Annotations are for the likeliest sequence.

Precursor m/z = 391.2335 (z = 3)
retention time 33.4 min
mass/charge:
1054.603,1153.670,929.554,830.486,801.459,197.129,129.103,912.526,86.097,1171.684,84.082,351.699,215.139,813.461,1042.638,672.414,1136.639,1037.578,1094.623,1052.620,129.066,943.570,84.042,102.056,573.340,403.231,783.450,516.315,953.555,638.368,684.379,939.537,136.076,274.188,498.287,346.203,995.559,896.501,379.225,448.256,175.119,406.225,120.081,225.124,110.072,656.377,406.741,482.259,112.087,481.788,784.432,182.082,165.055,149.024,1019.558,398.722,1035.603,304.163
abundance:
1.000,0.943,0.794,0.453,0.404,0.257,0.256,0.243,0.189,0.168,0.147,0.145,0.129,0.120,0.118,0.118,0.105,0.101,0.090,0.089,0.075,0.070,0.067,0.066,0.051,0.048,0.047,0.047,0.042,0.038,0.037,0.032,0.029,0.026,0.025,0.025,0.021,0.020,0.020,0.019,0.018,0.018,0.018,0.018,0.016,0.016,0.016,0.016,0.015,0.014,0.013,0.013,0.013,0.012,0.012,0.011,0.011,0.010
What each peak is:
y2 +RV	274.19
y3 +E	403.23
y4 +I	516.32
y5 +R	672.41
y6 +E	801.46
y7 +K	929.55
y8 +I	1042.64
b5	656.38
b8 +IER	1054.60
y6-H2O	783.45
y6-NH3	784.43
y7-NH3	912.53
b2-H2O	225.12
b4-H2O	482.26
b5-H2O	638.37
b8-NH3	1037.58
a1	102.06
a2	215.14
precursor	1171.68
imm. K-NH3	84.08
imm. L/I	86.10
imm. R-NH3	112.09
Sequence: EIKERIERV
Posterior probability: 99%
Elemental formula: C50H90N16O16
Monoisotopic mass: 1170.6721 Da
Intensity explained: 54%
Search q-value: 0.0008

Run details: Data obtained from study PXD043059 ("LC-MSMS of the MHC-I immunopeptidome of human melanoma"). Source species: Homo sapiens. Experimental condition: extract: MHC class I immunoprecipitated peptides. Prep note: protease digestion skipped. Spectra from orbitrap.